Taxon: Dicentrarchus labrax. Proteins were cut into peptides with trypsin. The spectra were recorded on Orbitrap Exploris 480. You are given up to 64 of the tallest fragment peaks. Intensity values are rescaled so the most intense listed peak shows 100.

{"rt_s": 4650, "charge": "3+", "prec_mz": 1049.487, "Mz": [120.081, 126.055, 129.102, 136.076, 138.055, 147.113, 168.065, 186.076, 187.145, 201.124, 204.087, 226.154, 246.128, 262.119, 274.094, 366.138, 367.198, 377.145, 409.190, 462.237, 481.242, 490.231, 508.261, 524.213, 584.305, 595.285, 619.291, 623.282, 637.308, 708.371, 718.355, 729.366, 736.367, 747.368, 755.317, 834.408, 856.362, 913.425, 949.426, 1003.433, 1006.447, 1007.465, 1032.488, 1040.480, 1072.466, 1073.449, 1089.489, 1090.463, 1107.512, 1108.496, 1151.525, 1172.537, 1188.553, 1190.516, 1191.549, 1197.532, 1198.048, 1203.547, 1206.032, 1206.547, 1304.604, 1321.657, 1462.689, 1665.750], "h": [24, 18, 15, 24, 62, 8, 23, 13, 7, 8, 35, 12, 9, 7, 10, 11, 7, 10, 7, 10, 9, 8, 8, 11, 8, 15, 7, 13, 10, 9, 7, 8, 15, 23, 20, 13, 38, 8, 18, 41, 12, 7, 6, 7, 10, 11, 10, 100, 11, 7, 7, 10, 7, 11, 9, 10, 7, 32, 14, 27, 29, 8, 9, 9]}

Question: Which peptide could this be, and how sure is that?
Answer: LDGGFFVPKQETYSDGTTLSFTC(cam)NNGYK, probability 0.99

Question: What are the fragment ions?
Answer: 147.113 = y1, 367.198 = y3, 481.242 = y4, 595.285 = y5, 755.317 = y6, 856.362 = y7, 1003.433 = y8, 1090.463 = y9, 1203.547 = y10, 1304.604 = y11, 490.231 = b5, 736.367 = b7, 129.102 = y1-18, 1073.449 = y9-17, 1197.532 = y21-17^2+, 619.291 = b6-18, 718.355 = b7-18, 913.425 = b17-17^2+, 201.124 = a2, 462.237 = a5, 708.371 = a7, 226.154 = internal PK, 262.119 = internal GGF, 377.145 = internal DGGF, 409.190 = internal GGFF, 584.305 = internal PKQET, 747.368 = internal PKQETY, 120.081 = immonium F, 136.076 = immonium Y

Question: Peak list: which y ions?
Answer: y1, y3, y4, y5, y6, y7, y8, y9, y10 and y11.

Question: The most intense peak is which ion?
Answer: The peak at m/z 1090.463 is the ion y9, which here means the last 9 residues (SFTCNNGYK), charge 1+.